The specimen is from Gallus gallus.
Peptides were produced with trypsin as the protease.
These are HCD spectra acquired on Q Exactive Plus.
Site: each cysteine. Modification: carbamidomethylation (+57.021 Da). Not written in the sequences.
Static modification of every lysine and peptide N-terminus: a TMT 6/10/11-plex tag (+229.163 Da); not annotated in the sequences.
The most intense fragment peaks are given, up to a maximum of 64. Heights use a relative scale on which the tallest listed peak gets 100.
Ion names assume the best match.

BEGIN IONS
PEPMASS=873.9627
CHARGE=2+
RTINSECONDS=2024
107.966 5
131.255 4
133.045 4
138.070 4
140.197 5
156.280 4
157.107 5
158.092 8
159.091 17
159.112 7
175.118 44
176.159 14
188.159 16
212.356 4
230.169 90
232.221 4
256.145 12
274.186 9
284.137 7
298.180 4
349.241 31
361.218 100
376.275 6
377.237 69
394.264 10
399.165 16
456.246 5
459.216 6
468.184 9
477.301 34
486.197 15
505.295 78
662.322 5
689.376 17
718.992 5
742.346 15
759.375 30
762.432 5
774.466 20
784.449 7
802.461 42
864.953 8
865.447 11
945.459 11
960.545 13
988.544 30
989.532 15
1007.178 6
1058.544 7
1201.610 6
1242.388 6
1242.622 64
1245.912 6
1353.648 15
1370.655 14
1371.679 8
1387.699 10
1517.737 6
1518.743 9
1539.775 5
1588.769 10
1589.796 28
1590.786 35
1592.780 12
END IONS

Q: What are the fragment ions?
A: 157.107 [y1-H2O], 158.092 [y1-NH3], 159.091 [imm. W], 175.118 [y1], 230.169 [tag ion], 256.145 [internal-WP-CO], 274.186 [y2], 284.137 [internal-WP], 349.241 [a1], 361.218 [y3], 377.237 [b1], 399.165 [internal-PWD], 459.216 [y4-NH3], 477.301 [a2], 486.197 [internal-PWDS], 505.295 [b2], 662.322 [y5], 689.376 [b4], 742.346 [y6-NH3], 759.375 [y6], 774.466 [a5], 784.449 [b5-H2O], 802.461 [b5], 864.953 [p-H2O 2+], 865.447 [p-NH3 2+], 945.459 [y7], 960.545 [a6], 988.544 [b6], 1058.544 [y8], 1242.622 [y10], 1353.648 [y11-NH3]

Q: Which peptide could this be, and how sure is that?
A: FQPSLWPWDSVR
Match probability: 99%

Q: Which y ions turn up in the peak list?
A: y1, y2, y3, y5, y6, y7, y8 and y10.

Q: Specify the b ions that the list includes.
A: b1, b2, b4, b5 and b6.